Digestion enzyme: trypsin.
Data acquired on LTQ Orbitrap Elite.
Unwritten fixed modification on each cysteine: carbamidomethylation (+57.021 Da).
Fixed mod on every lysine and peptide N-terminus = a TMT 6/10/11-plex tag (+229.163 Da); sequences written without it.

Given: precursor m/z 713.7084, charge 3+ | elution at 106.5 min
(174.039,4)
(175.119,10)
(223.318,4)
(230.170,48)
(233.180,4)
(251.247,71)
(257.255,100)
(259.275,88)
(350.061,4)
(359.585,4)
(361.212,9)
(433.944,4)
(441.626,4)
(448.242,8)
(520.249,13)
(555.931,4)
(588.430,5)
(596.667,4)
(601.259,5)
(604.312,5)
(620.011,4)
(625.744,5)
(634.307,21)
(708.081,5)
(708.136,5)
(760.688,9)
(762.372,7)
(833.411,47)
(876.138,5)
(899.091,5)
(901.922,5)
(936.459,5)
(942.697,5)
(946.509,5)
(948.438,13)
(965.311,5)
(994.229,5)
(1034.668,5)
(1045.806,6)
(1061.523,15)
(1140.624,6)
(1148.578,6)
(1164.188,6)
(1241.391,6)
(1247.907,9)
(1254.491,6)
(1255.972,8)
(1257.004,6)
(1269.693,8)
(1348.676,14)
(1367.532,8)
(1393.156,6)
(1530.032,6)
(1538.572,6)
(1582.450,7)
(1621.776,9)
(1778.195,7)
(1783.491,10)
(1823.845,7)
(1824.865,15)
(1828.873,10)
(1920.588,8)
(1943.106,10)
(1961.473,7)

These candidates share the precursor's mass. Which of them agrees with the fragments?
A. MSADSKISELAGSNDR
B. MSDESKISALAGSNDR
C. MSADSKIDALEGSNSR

C
In terms of matched b and y ions, the counts are 6 for A, 3 for B and 9 for C.

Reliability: 99%
Interpreted peaks: 175.119 y1; 230.170 whole tag; 361.212 b1; 448.242 b2; 520.249 y5; 634.307 b4; 762.372 y7; 833.411 y8; 948.438 y9; 1061.523 y10